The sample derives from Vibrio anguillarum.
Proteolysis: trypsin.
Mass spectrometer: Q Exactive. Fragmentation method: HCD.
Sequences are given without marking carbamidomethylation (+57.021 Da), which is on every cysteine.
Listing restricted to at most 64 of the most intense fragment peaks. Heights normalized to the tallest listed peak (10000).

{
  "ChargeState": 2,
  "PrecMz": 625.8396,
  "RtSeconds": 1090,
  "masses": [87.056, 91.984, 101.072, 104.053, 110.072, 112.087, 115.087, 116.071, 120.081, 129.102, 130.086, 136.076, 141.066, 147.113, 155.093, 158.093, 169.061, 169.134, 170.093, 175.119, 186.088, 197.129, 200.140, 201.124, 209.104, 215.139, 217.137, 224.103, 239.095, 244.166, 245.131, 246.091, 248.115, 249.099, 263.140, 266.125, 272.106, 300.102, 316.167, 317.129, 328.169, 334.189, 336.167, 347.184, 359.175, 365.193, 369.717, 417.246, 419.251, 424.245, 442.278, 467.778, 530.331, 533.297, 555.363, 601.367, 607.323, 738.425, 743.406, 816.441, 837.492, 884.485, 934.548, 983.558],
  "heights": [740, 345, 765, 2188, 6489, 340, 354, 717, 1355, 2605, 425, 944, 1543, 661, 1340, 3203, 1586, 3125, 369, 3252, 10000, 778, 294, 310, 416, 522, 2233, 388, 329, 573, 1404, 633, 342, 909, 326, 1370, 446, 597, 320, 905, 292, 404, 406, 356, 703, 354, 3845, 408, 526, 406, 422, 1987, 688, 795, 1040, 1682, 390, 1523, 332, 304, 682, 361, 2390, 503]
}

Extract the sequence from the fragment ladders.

The neutral mass is 1249.665 Da for the 2+ precursor at m/z 625.8396.

With water plus a proton (19.018) as the starting point, the y ladder from the C-terminus reads:
y1 175.119: +156.101 = R
y3 417.246: +242.127 = possibly E + L/I, or K + N (order not shown)
y4 530.331: +113.085 = L/I
y5 601.367: +71.036 = A
y6 738.425: +137.058 = H
y7 837.492: +99.067 = V
y8 934.548: +97.056 = P
Remainder from the last y ion to MH+: 316.12 = possibly C(+57.02) + R (order not shown)

Reading the b ions from the N-terminus, with a proton (1.007) as the start:
b2 186.088: +185.081 = possibly A + N, or G + Q (order not shown)
b3 317.129: +131.041 = M

These steps get as far as {185.081}MPVHAL{242.127}R, leaving the gaps open. Mass does not tell L from I, so L stands for either.

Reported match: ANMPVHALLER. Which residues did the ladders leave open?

The gap of 185.081 is AN, calculated 185.080.
The gap of 242.127 is LE, calculated 242.127.
The whole peptide comes to 1249.660 Da, against 1249.665 measured.

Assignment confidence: secure, 99%
Peak assignments: 175.119 = y1; 417.246 = y3; 530.331 = y4; 601.367 = y5; 738.425 = y6; 369.717 = y6++; 837.492 = y7; 419.251 = y7++; 934.548 = y8; 467.778 = y8++; 533.297 = y9++; 186.088 = b2; 317.129 = b3; 169.061 = b2-NH3; 300.102 = b3-NH3; 158.093 = a2; 169.134 = internal-PV-CO; 197.129 = internal-PV; 209.104 = internal-HA; 246.091 = internal-NM; 328.169 = internal-MPV; 334.189 = internal-PVH; 87.056 = imm. N; 104.053 = imm. M; 110.072 = imm. H; 112.087 = imm. R-NH3